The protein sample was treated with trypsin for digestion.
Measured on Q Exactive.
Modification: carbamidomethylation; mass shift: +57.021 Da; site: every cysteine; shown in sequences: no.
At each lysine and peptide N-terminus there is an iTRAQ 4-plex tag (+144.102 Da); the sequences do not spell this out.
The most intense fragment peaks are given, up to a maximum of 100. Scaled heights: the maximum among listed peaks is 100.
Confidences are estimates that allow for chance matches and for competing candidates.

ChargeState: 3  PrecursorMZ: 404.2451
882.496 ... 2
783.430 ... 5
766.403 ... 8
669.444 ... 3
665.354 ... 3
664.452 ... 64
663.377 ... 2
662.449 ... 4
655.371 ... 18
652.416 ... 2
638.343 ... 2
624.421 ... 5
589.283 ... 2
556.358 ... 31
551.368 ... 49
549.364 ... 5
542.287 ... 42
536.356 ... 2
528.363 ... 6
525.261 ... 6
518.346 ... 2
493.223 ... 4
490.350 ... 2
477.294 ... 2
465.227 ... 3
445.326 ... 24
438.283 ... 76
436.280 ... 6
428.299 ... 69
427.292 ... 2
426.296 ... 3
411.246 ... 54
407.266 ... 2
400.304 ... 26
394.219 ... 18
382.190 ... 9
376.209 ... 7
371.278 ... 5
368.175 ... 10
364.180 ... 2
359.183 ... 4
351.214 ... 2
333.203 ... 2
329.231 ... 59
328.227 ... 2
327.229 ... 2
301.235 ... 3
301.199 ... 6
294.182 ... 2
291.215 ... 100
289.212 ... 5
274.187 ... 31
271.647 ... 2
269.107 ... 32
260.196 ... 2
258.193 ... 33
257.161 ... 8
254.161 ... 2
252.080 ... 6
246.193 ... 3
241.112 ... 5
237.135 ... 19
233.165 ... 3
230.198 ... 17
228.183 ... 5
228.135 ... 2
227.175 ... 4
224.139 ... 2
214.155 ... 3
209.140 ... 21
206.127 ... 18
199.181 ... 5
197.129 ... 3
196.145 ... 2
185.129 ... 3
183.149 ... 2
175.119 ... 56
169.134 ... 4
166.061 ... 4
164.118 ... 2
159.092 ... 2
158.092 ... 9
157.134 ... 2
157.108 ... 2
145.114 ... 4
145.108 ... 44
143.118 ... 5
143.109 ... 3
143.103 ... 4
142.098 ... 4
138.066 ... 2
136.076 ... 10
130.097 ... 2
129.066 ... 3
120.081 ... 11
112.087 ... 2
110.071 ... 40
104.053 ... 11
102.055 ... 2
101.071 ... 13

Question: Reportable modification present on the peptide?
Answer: None to report.

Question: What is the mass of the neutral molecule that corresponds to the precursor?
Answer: Applying (m/z − 1.00728) × 3 yields 1209.713 Da.

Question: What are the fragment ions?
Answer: Q immonium 101.071, M immonium 104.053, H immonium 110.071, R-NH3 immonium 112.087, tag ion 145.108, y1-H2O+ 157.108, y1-NH3+ 158.092, y1+ 175.119, y3++ 206.127, internal HV-CO 209.140, internal VQ 228.135, a1+ 230.198, internal HV 237.135, internal MH-CO 241.112, y2-NH3+ 257.161, b1+ 258.193, internal MH 269.107, y4++ 271.647, y2+ 274.187, a2+ 301.235, b2+ 329.231, internal MHV 368.175, internal LMH 382.190, y3-NH3+ 394.219, a3+ 400.304, y3+ 411.246, b3+ 428.299, y4-NH3+ 525.261, a4+ 528.363, y4+ 542.287, b4+ 556.358, y5-NH3+ 638.343, b5-NH3+ 652.416, y5+ 655.371, b5+ 669.444, y6-NH3+ 766.403, y6+ 783.430, y7+ 882.496

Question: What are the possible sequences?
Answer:
  IAVQLMHVR, probability 99%